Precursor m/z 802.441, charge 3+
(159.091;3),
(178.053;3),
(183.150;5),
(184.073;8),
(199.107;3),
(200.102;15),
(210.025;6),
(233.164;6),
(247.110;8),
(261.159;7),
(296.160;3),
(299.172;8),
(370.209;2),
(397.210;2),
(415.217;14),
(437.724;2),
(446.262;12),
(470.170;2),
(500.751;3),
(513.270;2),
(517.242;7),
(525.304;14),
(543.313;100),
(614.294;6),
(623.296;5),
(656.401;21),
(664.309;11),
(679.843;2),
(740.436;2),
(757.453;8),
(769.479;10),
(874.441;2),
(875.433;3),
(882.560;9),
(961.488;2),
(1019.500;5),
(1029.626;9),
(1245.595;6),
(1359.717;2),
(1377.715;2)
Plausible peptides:
  AQVAM[+15.9949]FPLSGASSLFILLPPTTK (very strong, 99%)
PTMs: oxidation on M5
Calculated mass: 2404.3076 Da
Explained intensity: 73%
Backbone bonds with an ion: 13 of 22
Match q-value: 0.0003
Neutral mass: 2404.301 Da
Fragment ions: 199.11: internal PT, 200.10: b2, 233.16: internal LF-CO, 261.16: internal LF, 296.16: internal PPT, 299.17: b3, 370.21: b4, 397.21: internal PPTT, 446.26: y4, 517.24: b5, 525.30: y5-H2O, 543.31: y5, 656.40: y6, 664.31: b6, 769.48: y7, 874.44: b8, 882.56: y8, 961.49: b9, 1029.63: y9, 1245.60: b13-H2O

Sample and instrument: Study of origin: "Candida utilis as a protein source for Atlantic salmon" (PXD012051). The sample material stems from Salmo salar. For digestion, trypsin was used. Analysis was carried out on Q Exactive.